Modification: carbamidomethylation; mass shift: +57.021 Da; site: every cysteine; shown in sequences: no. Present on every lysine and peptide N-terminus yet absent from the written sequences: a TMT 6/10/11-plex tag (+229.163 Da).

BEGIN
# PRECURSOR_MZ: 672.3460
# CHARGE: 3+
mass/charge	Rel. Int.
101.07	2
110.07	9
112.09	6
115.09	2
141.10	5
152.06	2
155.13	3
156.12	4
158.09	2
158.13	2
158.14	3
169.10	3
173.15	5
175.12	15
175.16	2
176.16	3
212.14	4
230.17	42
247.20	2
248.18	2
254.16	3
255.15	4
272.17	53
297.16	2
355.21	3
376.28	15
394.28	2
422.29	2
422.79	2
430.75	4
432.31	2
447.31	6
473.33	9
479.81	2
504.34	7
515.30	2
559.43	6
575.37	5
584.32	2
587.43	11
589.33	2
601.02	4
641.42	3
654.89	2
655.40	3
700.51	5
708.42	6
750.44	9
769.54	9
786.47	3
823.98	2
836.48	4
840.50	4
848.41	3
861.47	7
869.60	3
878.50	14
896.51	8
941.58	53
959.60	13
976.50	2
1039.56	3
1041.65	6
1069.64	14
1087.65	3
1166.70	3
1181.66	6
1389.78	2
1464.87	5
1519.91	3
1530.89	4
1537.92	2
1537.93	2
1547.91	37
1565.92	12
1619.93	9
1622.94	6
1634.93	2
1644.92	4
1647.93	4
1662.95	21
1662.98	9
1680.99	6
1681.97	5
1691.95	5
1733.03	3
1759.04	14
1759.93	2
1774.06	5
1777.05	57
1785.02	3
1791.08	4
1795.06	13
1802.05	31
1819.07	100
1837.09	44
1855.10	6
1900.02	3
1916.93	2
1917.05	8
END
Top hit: KLS[+79.9663]GDQPAART[+79.9663]PR
Assignment confidence: high, 99%
Chemical formula: C74[13C]8H143N23[15N]2O29P2; Calculated mass: 2014.0168 Da; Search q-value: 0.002; Residues whose order the peaks leave open: S3-D5, P7-T11
Identified fragments: imm. Q 101.07, imm. R-NH3 112.09, y1-NH3 158.09, y1 175.12, whole tag 230.17, y2-H2O 254.16, y2-NH3 255.15, y2 272.17, QPA internal 297.16, y3-H3PO4 355.21, a1 559.43, b6²⁺ 584.32, b1 587.43, b9-H3PO4²⁺ 654.89, b2 700.51, y7-H3PO4 750.44, b3-H3PO4 769.54, y7 848.41, y8-H3PO4 878.50, b5-H3PO4 941.58, b5 1039.56, b6-H3PO4 1069.64, b7-H3PO4 1166.70, b10-H3PO4 1464.87

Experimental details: Sample from Homo sapiens. Recorded for this sample: strain: iPSC line with NKX2-1 GFP and SFTPC tdTomato reporters; material: iPSC-derived alveolar epithelial type 2 cells; genotype: doxycycline-inducible KRAS G12D in AAVS1; extract: phosphopeptide enrichment; tmt mix: doxycycline vs vehicle. The digest was prepared with trypsin. The data come from Q Exactive HF-X. Fragment peaks have been charge-reduced to 1+ wherever their charge could be determined.